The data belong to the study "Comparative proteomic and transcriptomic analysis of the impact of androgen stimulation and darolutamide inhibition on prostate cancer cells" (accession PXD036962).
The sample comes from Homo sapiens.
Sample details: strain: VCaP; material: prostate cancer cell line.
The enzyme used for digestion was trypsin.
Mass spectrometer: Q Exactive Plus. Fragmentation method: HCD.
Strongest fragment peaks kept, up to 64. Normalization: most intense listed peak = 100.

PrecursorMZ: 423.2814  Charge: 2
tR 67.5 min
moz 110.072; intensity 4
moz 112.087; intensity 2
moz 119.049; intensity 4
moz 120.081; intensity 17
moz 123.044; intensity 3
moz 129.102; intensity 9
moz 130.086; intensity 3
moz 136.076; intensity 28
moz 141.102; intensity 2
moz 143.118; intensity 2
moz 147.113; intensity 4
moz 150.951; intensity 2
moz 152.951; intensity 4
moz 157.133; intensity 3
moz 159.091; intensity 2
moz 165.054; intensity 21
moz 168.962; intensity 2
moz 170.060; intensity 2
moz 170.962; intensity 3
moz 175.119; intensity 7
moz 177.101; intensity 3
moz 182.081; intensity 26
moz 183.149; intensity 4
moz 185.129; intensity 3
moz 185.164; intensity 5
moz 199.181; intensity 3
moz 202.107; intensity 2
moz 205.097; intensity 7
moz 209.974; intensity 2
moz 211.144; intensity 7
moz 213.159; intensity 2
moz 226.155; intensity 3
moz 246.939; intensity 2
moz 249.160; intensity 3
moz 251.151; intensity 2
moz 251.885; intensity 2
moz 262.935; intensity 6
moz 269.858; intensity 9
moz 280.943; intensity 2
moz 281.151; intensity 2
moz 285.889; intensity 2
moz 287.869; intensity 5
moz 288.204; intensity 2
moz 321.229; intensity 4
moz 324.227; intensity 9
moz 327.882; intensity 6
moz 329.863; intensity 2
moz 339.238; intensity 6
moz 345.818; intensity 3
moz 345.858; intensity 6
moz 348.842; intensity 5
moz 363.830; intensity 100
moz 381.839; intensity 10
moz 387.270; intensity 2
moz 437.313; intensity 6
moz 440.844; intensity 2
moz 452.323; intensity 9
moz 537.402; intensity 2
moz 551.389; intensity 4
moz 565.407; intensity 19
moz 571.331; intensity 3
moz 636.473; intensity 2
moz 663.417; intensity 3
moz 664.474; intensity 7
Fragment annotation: y1 (182.08), y2 (281.15), b2 (226.16), b3 (339.24), b4 (452.32), b5 (565.41), b6 (664.47), b3-H2O (321.23), b6-NH3²⁺ (324.23), internal-PLIL (437.31), imm Y (136.08)
Proposed sequence: KPLILVY
Conf.: 85%
Alternative assignments: KPIILVY - 10%
PTMs: none
Calculated mass: 844.5422 Da
Error: +7.1 ppm
Explained intensity: 27%
Bonds covered: 5 of 6
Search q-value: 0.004
Observed mass: 844.548 Da